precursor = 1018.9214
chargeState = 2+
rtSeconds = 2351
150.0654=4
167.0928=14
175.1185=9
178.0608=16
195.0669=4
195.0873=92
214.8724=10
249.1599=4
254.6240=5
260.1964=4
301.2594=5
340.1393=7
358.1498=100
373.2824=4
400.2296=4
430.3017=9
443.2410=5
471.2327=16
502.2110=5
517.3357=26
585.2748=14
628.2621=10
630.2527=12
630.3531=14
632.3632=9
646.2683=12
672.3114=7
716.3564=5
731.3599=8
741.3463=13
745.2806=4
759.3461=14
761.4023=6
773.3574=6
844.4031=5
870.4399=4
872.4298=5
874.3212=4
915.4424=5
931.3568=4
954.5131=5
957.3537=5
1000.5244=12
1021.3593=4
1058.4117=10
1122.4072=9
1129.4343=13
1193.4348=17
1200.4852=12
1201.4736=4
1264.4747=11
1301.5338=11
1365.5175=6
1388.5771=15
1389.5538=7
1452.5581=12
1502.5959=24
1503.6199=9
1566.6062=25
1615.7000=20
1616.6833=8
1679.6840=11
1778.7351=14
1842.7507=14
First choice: GHYLNSTAATM(+15.99)EDM(+31.99)YER (probable, 85%)
PTMs: oxidation on M11 and dioxidation on M14
Formula: C83H125N23O33S2
Calculated mass: 2035.8252 Da
Precursor mass error: +1.5 ppm
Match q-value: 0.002
Observed mass: 2035.828 Da
Stretches of unproven order: G1-H2, M14-E16
Ions assigned: 167.0928 -> a2, 175.1185 -> y1, 195.0873 -> b2, 340.1393 -> b3-H2O, 358.1498 -> b3, 443.2410 -> a4, 471.2327 -> b4, 585.2748 -> b5, 630.2527 -> y4, 672.3114 -> b6, 745.2806 -> y5, 773.3574 -> b7, 844.4031 -> b8, 874.3212 -> y6, 957.3537 -> y7-CH4SO, 1021.3593 -> y7, 1058.4117 -> y8-CH4SO, 1122.4072 -> y8, 1193.4348 -> y9, 1200.4852 -> y10-CH4SO, 1264.4747 -> y10, 1301.5338 -> y11-CH4SO, 1365.5175 -> y11, 1389.5538 -> b13-H2O, 1452.5581 -> y12, 1502.5959 -> y13-CH4SO, 1566.6062 -> y13, 1679.6840 -> y14, 1842.7507 -> y15

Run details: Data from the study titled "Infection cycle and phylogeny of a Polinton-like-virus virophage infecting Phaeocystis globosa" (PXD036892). Conditions of this sample: method: Q Exactive HF. The proteins were cleaved with trypsin. Fragmentation type: HCD.